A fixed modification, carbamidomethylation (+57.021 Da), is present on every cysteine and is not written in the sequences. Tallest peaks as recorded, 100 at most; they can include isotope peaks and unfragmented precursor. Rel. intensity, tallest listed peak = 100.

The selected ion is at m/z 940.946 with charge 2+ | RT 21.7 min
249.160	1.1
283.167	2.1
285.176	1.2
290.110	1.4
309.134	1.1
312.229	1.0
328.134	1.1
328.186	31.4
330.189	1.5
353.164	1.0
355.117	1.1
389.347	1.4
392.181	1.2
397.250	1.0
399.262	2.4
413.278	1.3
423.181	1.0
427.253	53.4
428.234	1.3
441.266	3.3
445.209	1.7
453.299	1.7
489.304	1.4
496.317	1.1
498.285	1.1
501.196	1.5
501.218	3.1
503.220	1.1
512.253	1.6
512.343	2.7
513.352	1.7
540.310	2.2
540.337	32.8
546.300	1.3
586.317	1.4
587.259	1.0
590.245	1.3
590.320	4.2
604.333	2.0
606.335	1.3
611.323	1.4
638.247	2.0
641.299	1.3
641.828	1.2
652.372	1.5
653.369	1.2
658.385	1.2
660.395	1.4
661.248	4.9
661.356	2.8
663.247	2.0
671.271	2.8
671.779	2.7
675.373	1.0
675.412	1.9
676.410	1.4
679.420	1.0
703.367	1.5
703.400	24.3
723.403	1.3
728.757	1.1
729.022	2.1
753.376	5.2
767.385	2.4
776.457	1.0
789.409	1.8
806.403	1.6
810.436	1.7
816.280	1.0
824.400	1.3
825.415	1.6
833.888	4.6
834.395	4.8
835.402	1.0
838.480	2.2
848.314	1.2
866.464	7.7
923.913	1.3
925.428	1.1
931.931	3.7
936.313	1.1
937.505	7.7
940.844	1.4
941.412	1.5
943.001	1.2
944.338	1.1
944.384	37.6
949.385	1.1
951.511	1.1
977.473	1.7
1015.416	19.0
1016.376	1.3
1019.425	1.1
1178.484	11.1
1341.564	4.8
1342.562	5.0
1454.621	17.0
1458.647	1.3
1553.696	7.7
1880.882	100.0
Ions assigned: {"1880.882": "p", "427.253": "b4", "944.384": "y7", "540.337": "b5", "328.186": "b3", "703.400": "b6", "1015.416": "y8", "1454.621": "y11", "1178.484": "y9", "866.464": "b7", "1553.696": "y12", "937.505": "b8", "1342.562": "y10 iso1", "661.248": "y5", "1341.564": "y10", "834.395": "y13^2 iso1", "833.888": "y13^2", "931.931": "p-18^2", "501.218": "y4", "671.271": "y10^2", "671.779": "y10^2 iso1", "512.343": "a5", "399.262": "a4", "638.247": "internal PWCGH", "513.352": "a5 iso1", "489.304": "internal LVLY", "355.117": "internal CGH", "312.229": "internal VLV"}
Assignment: DVLVLYYAPWCGHCK, probability 99%
Calculated mass: 1879.8749 Da | Intensity explained: 79% | Backbone bonds with an ion: 9 of 14 | Organism: Saccharomyces cerevisiae | Order not fixed by the main ion series: D1-V2, P9-W10, G12-K15

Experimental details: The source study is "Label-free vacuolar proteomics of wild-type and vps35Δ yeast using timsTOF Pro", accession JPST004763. The sample under study is from Saccharomyces cerevisiae. The sample: strain: BY4741; material: isolated vacuoles; genotype: vps35 deletion; time: stationary phase. The protein sample was treated with trypsin for digestion. Instrument for these spectra: timsTOF Pro.